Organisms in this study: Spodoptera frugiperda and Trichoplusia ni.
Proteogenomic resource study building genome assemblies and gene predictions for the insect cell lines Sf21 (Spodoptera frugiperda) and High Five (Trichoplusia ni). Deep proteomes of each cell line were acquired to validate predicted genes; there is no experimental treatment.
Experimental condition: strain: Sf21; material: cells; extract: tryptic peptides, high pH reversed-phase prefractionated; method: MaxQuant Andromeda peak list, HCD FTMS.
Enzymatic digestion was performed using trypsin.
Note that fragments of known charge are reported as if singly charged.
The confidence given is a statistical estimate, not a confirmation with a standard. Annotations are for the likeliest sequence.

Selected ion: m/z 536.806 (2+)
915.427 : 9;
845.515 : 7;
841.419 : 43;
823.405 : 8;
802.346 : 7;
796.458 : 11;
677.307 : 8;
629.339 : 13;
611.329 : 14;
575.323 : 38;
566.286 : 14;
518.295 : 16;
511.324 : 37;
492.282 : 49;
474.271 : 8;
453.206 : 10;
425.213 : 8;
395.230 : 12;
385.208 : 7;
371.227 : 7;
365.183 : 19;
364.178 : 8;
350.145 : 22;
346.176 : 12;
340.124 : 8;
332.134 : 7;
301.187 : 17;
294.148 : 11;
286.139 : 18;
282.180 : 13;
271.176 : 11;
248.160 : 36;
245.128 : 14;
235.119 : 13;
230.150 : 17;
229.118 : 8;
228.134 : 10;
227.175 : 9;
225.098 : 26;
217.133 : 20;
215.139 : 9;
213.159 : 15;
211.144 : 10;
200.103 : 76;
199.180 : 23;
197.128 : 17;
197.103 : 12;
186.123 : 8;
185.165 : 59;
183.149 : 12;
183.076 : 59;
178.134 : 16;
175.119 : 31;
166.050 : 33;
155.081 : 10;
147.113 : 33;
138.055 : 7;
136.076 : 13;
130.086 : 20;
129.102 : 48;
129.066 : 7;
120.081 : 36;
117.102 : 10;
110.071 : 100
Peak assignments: y1 147.113, y2 294.148, y3 365.183, y5 575.323, b2 213.159, b4 385.208, y1-H2O 129.102, y1-NH3 130.086, y2-CH4SO 230.150, y3-CH4SO 301.187, y5-CH4SO 511.324, y8-CH4SO 796.458, a2 185.165
Likeliest peptide: VLDGIPIAM(ox)K (near certain, 99%)
Chemical formula: C48H85N11O14S; Calculated monoisotopic mass: 1071.5998 Da; Share of listed intensity explained: 26%; Bonds covered: 6 of 9; Precursor neutral mass: 1071.597 Da; Order not fixed by the main ion series: V1-L2, D3-G4, P6-I7